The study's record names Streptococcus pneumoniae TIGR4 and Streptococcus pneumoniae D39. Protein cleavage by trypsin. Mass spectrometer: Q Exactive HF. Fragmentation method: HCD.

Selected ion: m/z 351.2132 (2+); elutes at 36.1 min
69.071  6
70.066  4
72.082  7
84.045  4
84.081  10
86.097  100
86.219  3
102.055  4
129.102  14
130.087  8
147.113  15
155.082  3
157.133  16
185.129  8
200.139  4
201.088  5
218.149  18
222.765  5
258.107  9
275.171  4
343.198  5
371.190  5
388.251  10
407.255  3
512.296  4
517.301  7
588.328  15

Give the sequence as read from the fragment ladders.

The precursor appears at m/z 351.2132 with charge 2+; its neutral mass is 700.412 Da.

With water plus a proton (19.018) as the starting point, the y ladder from the C-terminus reads:
y1 147.113: +128.095 = K
y2 218.149: +71.036 = A
y4 388.251: +170.102 = a mass that would fit A + V, or G + L/I
y5 517.301: +129.050 = E
y6 588.328: +71.027 = A
What remains between the final y ion and the whole peptide (MH+)? 113.09 = L/I

b ions in order from the N-terminus, measured from a proton (1.007):
b2 185.129: +184.122 = a mass that would fit A + L/I
b 371.190: +186.061 = a mass that would fit W, or A + D, or E + G
Interval from the last b ion to the full peptide (MH+ less H2O): 312.22 = tentatively R + R

Joining the ladders at b 371.190 and y 388.251: 57.01 = G
Joining the ladders at b 371.190 and y 218.149: 113.09 = L/I

The peptide matched here is IAEGLAK; its mass is calculated as 700.412 Da. The masses do not tell L from I, so that choice is not read from the ladders.

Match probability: 0.99
What each peak is: imm E-H2O (84.045) | imm K-NH3 (84.081) | imm L/I (86.097) | imm E (102.055) | y1-H2O (129.102) | y1-NH3 (130.087) | y1 (147.113) | a2 (157.133) | b2 (185.129) | y2-H2O (200.139) | internal AE (201.088) | y2 (218.149) | internal AEG (258.107) | a4 (343.198) | b4 (371.190) | y4 (388.251) | y5 (517.301) | y6 (588.328)